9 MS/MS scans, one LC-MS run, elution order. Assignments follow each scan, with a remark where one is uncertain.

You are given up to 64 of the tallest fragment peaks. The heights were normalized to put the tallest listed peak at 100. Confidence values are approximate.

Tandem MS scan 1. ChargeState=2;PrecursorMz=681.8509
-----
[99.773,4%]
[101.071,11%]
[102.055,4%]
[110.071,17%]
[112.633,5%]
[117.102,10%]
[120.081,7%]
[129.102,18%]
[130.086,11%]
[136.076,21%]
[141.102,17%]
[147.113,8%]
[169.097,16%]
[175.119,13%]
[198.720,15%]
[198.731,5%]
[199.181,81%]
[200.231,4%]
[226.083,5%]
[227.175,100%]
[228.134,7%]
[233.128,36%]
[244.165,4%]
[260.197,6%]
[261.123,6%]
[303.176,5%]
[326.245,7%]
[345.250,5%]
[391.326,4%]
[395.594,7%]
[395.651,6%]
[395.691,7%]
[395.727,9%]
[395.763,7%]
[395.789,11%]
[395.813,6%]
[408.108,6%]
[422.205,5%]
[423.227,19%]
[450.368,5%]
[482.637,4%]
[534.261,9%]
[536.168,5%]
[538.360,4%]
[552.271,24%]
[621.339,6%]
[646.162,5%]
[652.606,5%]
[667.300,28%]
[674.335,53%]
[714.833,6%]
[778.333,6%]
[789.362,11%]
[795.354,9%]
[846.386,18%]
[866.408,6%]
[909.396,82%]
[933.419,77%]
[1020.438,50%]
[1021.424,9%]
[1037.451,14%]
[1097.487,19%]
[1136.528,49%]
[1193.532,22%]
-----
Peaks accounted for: 147.113 (y1); 260.197 (y2); 423.227 (y3); 552.271 (y4); 667.300 (y5); 795.354 (y6); 909.396 (y7); 1037.451 (y8); 1136.528 (y9); 227.175 (b2); 326.245 (b3); 129.102 (y1-H2O); 130.086 (y1-NH3); 534.261 (y4-H2O); 778.333 (y6-NH3); 1020.438 (y8-NH3); 199.181 (a2); 228.134 (internal-VQ); 408.108 (internal-DEM(+31.99)); 536.168 (internal-QDEM(+31.99)); 101.071 (Q immonium); 102.055 (E immonium)
Interpretation: LLVQNQDEM(+31.99)IK - probable
Share of listed intensity explained: 52%; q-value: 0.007; Precursor neutral mass: 1361.687 Da

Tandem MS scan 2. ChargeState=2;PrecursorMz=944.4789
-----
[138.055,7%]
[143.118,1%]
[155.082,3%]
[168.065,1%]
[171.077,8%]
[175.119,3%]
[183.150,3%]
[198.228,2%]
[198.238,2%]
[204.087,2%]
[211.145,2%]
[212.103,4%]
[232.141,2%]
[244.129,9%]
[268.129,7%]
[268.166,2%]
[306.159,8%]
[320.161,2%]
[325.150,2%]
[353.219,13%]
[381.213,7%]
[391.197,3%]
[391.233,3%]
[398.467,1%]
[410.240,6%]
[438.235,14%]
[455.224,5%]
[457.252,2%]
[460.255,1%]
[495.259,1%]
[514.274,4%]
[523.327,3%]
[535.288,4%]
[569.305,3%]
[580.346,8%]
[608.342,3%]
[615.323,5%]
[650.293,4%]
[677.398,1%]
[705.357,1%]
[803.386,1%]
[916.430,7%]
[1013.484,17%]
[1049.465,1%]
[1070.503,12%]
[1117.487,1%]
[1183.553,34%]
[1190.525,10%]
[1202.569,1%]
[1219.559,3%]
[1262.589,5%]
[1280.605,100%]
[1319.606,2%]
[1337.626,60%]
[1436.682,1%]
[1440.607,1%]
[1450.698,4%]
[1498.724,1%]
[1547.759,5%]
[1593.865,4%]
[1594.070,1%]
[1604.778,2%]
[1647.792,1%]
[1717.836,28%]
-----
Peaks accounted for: 175.119 (y1); 232.141 (y2); 457.252 (y4); 514.274 (y5); 615.323 (y6); 803.386 (y8); 916.430 (y9); 1013.484 (y10); 1070.503 (y11); 1183.553 (y12); 1280.605 (y13); 1337.626 (y14); 1547.759 (y16); 1604.778 (y17); 1717.836 (y18); 438.235 (b5); 608.342 (b7); 1262.589 (y13-H2O); 1319.606 (y14-H2O); 143.118 (a2); 410.240 (a5); 580.346 (a7); 155.082 (internal-GP); 171.077 (internal-P(+15.99)G); 183.150 (internal-PL-CO); 211.145 (internal-PL); 268.129 (internal-P(+15.99)GP); 268.166 (internal-GPL); 325.150 (internal-GPP(+15.99)G); 381.213 (internal-LP(+15.99)GP); 535.288 (internal-P(+15.99)GPLGP)
Interpretation: GLP(+15.99)GPLGPP(+15.99)GPP(+15.99)GMTGPQGR - outside chance
Precursor neutral mass: 1886.943 Da

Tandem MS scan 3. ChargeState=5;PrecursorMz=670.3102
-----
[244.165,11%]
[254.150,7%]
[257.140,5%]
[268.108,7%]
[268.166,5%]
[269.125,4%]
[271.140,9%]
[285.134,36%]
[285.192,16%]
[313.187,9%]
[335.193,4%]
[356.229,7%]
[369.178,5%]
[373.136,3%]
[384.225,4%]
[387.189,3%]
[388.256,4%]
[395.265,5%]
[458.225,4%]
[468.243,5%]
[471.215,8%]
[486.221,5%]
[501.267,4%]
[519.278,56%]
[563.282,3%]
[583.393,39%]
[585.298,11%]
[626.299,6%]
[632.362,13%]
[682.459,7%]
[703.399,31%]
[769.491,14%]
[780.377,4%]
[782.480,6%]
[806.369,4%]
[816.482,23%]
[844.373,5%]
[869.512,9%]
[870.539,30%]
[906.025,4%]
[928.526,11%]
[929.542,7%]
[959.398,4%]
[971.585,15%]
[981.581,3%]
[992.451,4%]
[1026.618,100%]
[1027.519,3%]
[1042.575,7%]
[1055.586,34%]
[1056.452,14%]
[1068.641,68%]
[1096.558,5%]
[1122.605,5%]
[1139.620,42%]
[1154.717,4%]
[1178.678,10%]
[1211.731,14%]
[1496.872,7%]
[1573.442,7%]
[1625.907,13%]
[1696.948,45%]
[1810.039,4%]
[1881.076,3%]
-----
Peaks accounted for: 626.299 (y5); 844.373 (y7); 959.398 (y8); 1056.452 (y9); 806.369 (b7); 780.377 (y7-CH4SO); 992.451 (y9-CH4SO)
Interpretation: NGKYDLDFKNPHSAESTWLSPDAM(+15.99)ANMYK isolated at M+1 - uncertain
Precursor neutral mass: 3346.515 Da (M+1 peak)

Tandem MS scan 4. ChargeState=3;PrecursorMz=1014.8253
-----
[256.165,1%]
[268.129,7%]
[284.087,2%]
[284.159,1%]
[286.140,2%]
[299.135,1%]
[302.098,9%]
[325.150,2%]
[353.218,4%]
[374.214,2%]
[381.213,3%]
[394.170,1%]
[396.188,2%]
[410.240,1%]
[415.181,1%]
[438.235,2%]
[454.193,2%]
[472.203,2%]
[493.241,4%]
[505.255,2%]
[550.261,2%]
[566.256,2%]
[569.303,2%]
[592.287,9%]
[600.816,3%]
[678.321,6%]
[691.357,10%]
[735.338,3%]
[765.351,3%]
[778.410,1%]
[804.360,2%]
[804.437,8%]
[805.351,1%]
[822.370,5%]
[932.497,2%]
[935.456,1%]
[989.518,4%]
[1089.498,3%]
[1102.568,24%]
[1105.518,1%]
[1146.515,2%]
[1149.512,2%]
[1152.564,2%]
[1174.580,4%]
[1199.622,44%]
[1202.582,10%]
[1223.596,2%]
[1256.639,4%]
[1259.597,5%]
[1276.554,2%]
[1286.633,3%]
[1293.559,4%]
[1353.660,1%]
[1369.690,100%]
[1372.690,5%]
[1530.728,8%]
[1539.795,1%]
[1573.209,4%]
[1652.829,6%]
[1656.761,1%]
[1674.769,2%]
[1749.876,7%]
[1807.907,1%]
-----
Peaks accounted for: 374.214 (y3); 505.255 (y4); 592.287 (y5); 691.357 (y6); 804.437 (y7); 932.497 (y8); 989.518 (y9); 1102.568 (y10); 1199.622 (y11); 1256.639 (y12); 1369.690 (y13); 1539.795 (y15); 1652.829 (y16); 1749.876 (y17); 1152.564 (y23++); 302.098 (b3); 415.181 (b4); 472.203 (b5); 1149.512 (b12); 1293.559 (b14); 284.087 (b3-H2O); 454.193 (b5-H2O); 1276.554 (b14-NH3); 1656.761 (b18-NH3); 268.129 (internal-GPP(+15.99)); 284.159 (internal-P(+15.99)GL); 299.135 (internal-P(+15.99)GQ); 325.150 (internal-GPP(+15.99)G); 381.213 (internal-LGPP(+15.99)); 396.188 (internal-P(+15.99)GPQ); 493.241 (internal-PP(+15.99)GPQ); 550.261 (internal-PP(+15.99)GPQG); 566.256 (internal-P(+15.99)GPP(+15.99)GQ)
Interpretation: DGELGPP(+15.99)GPQGQSGPP(+15.99)GLP(+15.99)GPP(+15.99)GQIVSMQAR - favoured
Precursor neutral mass: 3041.454 Da

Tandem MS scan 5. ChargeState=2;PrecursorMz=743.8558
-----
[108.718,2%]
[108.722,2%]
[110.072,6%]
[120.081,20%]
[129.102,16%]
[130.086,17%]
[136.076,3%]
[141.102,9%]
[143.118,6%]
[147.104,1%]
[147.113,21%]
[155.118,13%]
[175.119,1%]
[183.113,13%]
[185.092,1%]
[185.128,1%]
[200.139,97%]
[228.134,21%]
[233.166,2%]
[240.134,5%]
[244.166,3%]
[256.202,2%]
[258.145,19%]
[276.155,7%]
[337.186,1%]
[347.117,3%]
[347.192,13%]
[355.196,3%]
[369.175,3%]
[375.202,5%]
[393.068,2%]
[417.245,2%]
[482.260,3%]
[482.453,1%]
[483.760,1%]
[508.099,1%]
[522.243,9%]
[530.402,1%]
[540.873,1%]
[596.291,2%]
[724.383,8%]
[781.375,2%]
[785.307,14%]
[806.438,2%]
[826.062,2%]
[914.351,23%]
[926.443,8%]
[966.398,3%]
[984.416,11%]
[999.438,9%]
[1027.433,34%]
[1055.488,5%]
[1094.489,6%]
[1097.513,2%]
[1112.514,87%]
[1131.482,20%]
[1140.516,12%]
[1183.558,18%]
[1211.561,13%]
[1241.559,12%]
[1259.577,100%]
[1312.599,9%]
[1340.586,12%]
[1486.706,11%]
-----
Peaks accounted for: 147.113 (y1); 276.155 (y2); 347.192 (y3); 724.383 (y6); 926.443 (y8); 1055.488 (y9); 1112.514 (y10); 1259.577 (y11); 228.134 (b2); 375.202 (b3); 914.351 (b8); 1027.433 (b9); 1140.516 (b10); 1211.561 (b11); 1340.586 (b12); 129.102 (y1-H2O); 130.086 (y1-NH3); 258.145 (y2-H2O); 1094.489 (y10-H2O); 1241.559 (y11-H2O); 200.139 (a2); 999.438 (a9); 1183.558 (a11); 1312.599 (a12); 1486.706 (p); 185.128 (internal-IA); 120.081 (F immonium)
Interpretation: NIFGESDELIAEK and a sodium ion in place of a proton (+21.982 Da), position not fixed by the fragments - probable
Precursor neutral mass: 1485.697 Da

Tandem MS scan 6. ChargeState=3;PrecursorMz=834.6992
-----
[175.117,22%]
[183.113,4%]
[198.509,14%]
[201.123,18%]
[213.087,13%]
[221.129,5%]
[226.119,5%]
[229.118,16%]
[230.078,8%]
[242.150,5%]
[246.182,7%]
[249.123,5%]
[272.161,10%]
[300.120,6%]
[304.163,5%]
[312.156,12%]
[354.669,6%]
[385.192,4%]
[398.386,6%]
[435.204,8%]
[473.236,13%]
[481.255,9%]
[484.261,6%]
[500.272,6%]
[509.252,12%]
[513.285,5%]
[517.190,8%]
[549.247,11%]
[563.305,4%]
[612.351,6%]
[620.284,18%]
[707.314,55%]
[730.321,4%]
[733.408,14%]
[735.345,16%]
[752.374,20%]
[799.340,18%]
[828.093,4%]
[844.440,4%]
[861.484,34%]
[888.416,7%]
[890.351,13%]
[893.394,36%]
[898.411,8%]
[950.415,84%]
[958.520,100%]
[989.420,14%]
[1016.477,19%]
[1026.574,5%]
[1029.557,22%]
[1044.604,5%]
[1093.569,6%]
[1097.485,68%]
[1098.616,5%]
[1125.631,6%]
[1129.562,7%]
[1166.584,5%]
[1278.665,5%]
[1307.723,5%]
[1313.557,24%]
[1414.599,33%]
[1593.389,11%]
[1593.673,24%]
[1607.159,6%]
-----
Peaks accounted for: 175.117 (y1); 304.163 (y2); 435.204 (y3); 549.247 (y4); 620.284 (y5); 707.314 (y6); 893.394 (y7); 950.415 (y8); 1097.485 (y9); 1313.557 (y11); 1414.599 (y12); 272.161 (b2); 473.236 (b4); 730.321 (b6); 890.351 (b7); 989.420 (b8); 183.113 (internal-VT-H2O); 201.123 (internal-VT); 517.190 (internal-PC(+57.02)C(+57.02)V)
Interpretation: (+57.02)-LTNSPC(+57.02)C(+57.02)VVTSEFGWSANMER - favoured
Precursor neutral mass: 2501.076 Da

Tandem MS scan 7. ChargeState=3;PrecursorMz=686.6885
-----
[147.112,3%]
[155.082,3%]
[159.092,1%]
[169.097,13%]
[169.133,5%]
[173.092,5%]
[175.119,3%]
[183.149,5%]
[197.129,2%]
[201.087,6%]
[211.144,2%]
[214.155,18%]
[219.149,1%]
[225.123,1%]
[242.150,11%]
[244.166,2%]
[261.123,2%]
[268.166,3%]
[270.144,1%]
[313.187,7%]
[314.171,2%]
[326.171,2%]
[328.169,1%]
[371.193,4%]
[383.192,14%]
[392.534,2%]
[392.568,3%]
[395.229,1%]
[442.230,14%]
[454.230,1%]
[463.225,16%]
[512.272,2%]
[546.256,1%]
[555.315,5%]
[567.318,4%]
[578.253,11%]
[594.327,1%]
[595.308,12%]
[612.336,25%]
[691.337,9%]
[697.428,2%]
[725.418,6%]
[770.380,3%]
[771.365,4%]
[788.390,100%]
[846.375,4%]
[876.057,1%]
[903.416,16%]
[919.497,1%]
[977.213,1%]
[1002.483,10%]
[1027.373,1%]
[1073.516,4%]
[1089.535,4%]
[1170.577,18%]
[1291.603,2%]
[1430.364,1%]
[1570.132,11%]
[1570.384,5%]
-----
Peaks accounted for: 175.119 (y1); 463.225 (y4); 578.253 (y5); 691.337 (y6); 788.390 (y7); 903.416 (y8); 1002.483 (y9); 1073.516 (y10); 1170.577 (y11); 242.150 (b2); 313.187 (b3); 442.230 (b4); 555.315 (b5); 612.336 (b6); 725.418 (b7); 770.380 (y7-H2O); 771.365 (y7-NH3); 594.327 (b6-H2O); 214.155 (a2); 697.428 (a7); 169.097 (internal-PA); 173.092 (internal-AE-CO); 183.149 (internal-PL-CO); 201.087 (internal-AE); 211.144 (internal-PL); 261.123 (internal-YP); 268.166 (internal-PAV); 314.171 (internal-IAE); 326.171 (internal-DPL); 371.193 (internal-AELG); 383.192 (internal-PAVD)
Interpretation: (+57.02)-AIAELGIYPAVDPLDSNSR - favoured
Precursor neutral mass: 2057.044 Da

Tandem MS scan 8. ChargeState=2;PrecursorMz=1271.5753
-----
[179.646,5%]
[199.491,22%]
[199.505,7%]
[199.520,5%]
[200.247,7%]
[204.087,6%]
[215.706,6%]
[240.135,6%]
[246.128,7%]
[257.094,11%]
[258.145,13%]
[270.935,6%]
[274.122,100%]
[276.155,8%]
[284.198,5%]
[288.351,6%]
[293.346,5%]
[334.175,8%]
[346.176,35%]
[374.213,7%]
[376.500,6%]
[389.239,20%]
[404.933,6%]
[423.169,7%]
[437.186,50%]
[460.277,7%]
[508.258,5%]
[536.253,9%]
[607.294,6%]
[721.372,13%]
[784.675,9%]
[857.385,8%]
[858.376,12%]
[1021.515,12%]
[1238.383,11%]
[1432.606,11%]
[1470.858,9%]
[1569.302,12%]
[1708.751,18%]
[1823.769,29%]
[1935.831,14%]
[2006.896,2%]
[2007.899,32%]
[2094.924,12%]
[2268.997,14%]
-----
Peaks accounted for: 276.155 (y2); 389.239 (y3); 460.277 (y4); 721.372 (y7); 1021.515 (y11); 2006.896 (y19); 274.122 (b2); 437.186 (b3); 536.253 (b4); 607.294 (b5); 857.385 (b7); 258.145 (y2-H2O); 246.128 (a2); 508.258 (a4); 284.198 (internal-VAL); 334.175 (internal-YVA); 423.169 (internal-C(+57.02)YV)
Interpretation: LC(+57.02)YVALDFEQEMGTAASSSALEK plus a sodium ion in place of a proton (+21.982 Da), site not determined - uncertain
Precursor neutral mass: 2541.136 Da

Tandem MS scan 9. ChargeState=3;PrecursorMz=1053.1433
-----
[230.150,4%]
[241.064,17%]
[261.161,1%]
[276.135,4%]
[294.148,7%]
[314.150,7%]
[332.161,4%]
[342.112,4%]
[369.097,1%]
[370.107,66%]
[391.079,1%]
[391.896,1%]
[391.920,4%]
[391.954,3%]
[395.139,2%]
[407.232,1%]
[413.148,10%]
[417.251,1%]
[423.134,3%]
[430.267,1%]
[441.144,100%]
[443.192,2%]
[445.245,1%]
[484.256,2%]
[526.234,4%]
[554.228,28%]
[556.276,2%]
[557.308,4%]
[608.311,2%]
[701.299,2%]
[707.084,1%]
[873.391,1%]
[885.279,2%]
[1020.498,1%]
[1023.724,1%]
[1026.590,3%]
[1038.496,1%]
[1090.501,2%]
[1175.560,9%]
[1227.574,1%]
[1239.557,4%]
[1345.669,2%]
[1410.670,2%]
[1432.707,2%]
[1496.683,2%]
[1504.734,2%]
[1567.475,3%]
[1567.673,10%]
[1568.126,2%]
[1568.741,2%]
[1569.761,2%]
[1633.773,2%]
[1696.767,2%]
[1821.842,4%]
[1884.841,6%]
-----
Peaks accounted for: 294.148 (y2); 407.232 (y3); 608.311 (y5); 1239.557 (y10); 1884.841 (y17); 241.064 (b2); 370.107 (b3); 441.144 (b4); 554.228 (b5); 701.299 (b6); 230.150 (y2-CH4SO); 276.135 (y2-H2O); 430.267 (y4-CH4SO); 1345.669 (y12-CH4SO); 1432.707 (y13-CH4SO); 423.134 (b4-H2O); 342.112 (a3); 413.148 (a4); 526.234 (a5); 261.161 (internal-LF); 314.150 (internal-PSF-H2O); 332.161 (internal-PSF); 445.245 (internal-PSFL)
Interpretation: C(+39.99)PEALFQPSFLGMEASGIHETTYNSIM(+15.99)K - uncertain
Precursor neutral mass: 3156.408 Da

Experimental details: Source species: Schistosoma mansoni. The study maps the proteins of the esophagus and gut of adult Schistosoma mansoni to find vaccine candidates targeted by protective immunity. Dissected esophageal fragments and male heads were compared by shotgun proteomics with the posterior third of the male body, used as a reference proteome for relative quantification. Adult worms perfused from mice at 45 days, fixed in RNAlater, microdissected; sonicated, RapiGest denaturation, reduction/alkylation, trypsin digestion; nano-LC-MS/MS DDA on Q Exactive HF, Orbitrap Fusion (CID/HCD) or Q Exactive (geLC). Sample conditions: material: esophageal fragment; time: adult, 45 days after mouse infection. enzyme=trypsin.